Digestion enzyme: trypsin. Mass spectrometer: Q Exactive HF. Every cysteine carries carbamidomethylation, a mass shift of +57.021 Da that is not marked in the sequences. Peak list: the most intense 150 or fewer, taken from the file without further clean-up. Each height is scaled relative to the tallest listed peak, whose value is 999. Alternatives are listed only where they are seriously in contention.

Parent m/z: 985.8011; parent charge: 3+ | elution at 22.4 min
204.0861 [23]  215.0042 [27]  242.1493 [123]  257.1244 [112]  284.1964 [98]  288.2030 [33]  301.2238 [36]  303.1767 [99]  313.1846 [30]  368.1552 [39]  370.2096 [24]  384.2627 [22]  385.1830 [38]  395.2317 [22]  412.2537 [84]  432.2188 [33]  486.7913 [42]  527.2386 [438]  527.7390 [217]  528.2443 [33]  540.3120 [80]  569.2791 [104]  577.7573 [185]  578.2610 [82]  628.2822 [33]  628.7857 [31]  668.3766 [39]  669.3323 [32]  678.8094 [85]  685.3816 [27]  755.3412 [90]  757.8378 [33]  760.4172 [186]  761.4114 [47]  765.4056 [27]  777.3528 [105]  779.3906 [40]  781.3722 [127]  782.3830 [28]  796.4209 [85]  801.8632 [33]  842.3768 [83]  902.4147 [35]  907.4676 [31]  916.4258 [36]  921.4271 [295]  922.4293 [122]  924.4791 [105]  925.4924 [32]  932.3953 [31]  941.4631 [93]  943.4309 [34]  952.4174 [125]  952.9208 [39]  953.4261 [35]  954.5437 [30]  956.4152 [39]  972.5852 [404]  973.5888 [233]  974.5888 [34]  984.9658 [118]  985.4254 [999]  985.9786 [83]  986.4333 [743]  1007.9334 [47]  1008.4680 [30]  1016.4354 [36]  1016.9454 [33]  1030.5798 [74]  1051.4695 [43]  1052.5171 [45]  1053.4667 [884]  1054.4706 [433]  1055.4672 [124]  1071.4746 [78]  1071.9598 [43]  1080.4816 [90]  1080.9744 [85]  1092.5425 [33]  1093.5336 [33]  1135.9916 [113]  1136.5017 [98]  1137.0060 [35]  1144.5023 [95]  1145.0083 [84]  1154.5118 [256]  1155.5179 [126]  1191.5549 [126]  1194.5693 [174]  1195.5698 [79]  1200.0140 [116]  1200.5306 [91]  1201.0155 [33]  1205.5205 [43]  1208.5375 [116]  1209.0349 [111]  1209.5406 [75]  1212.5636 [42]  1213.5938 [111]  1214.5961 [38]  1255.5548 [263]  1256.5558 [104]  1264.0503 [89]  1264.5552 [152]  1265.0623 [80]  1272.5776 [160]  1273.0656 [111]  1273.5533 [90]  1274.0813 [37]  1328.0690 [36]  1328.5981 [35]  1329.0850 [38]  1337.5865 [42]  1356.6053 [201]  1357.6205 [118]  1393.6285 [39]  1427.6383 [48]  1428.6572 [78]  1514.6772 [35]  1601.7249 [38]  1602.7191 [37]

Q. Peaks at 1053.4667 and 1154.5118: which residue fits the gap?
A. Here the gap is 101.0451, a match for threonine (T) with its residue mass of 101.0477.

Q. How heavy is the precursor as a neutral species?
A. The value is 2954.381 Da, the product of (m/z − 1.00728) and 3.

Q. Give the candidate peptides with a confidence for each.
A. VALQQQQQQTNSSSATTTPNSGEHEAGR
Assignment confidence: 0.99
Alternatives: none in contention

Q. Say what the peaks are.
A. y10 (1053.4667), y10^2 (527.2386), y10 13C (1054.4706), y12 (1255.5548), y11 (1154.5118), y10^2 13C (527.7390), y13 (1356.6053), y11^2 (577.7573), y24^2 (1272.5776), y24-NH3^2 13C (1264.5552), y11 13C (1155.5179), y19^2 (952.4174), y10 13C2 (1055.4672), internal-LQ (242.1493), y13 13C (1357.6205), y23^2 (1208.5375), y23-NH3^2 (1200.0140), y22-NH3^2 (1135.9916), internal-QQ (257.1244), y23^2 13C (1209.0349), b8 (924.4791), y12 13C (1256.5558), y5 (569.2791), y3 (303.1767), b3 (284.1964), y22-NH3^2 13C (1136.5017), y22^2 (1144.5023), y7 (755.3412), y21^2 (1080.4816), y24-NH3^2 (1264.0503), y13^2 (678.8094), b7 (796.4209), y21^2 13C (1080.9744), y22^2 13C (1145.0083), b4 (412.2537), y8 (842.3768), y11^2 13C (578.2610), y24-NH3^2 13C2 (1265.0623), b5 (540.3120), y27^2 (1428.6572), y21-H2O^2 (1071.4746), y23^2 13C2 (1209.5406), y14 (1427.6383), y20-NH3^2 (1007.9334), y21-NH3^2 (1071.9598), b7-NH3 (779.3906), y19^2 13C (952.9208), b6 (668.3766), y9 (956.4152), y16 (1601.7249), internal-QQQ (385.1830), y16 13C (1602.7191), y20^2 (1016.4354), y25-NH3^2 (1328.0690), y15 (1514.6772), y22-NH3^2 13C2 (1137.0060), y19^2 13C2 (953.4261), y19-H2O^2 (943.4309), y20^2 13C (1016.9454), y10^2 13C2 (528.2443), y4 (432.2188), y15^2 (757.8378), y12^2 (628.2822), y12^2 13C (628.7857), b8-NH3 (907.4676), internal-ALQ (313.1846), internal-LQQ (370.2096), b4-NH3 (395.2317)

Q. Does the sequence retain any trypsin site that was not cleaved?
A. It has none.

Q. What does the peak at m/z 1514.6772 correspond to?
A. mz=1514.6772; ion=y15; description=the last 15 residues (SATTTPNSGEHEAGR), charge 1+